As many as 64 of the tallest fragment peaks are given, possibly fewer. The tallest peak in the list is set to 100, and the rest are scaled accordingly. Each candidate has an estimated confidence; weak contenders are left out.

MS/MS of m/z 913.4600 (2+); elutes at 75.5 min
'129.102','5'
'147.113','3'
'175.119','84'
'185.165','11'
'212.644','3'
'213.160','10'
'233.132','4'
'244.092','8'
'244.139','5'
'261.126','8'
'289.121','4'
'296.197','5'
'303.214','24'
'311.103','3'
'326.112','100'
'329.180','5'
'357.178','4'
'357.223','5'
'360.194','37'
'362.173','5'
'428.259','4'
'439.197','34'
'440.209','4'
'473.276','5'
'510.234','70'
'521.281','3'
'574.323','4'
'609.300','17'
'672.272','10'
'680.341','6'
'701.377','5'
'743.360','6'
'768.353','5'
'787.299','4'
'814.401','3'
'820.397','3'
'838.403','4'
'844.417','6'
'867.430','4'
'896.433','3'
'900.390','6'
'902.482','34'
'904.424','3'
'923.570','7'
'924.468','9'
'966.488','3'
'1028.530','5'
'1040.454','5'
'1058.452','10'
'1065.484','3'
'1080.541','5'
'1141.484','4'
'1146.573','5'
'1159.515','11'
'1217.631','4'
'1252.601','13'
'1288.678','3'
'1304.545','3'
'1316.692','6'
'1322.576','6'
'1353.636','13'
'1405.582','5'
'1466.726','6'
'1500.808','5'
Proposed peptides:
#1 VIM[+15.9949]ITGDNKGTAVAIC[+47.9847]R (prob. 90%)
Calculated monoisotopic mass: 1824.9074 Da | Precursor error: -1.1 ppm | Matched intensity: 67% | Cleavages seen: 13 of 16 | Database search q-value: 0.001 | Source protein: Sarcoplasmic/endoplasmic reticulum calcium ATPase 2 (Atp2a2, O55143) | Position in protein: 620-636 | Observed mass: 1824.905 Da | Stretches of unproven order: V1-I2, G6-D7, G10-T11
Identified fragments: y1 175.119, y2 326.112, y3 439.197, y4 510.234, y5 609.300, y6 680.341, y8 838.403, y9 966.488, y10 1080.541, y12 1252.601, y13 1353.636, y14 1466.726, b2 213.160, b3 360.194, b4 473.276, b5 574.323, b11 1146.573, b12 1217.631, b13 1316.692, b15 1500.808, y8-18 820.397, b3-64 296.197, a2 185.165, IM[+15.9949]-28 internal 233.132, IM[+15.9949] internal 261.126, GTAV internal 329.180, M[+15.9949]IT internal 362.173

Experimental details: Sample: Mus musculus. The sample: genotype: wild type; material: heart; extract: integral membrane fraction (carbonate-extracted); time: adult. The peptides come from proteins digested with trypsin.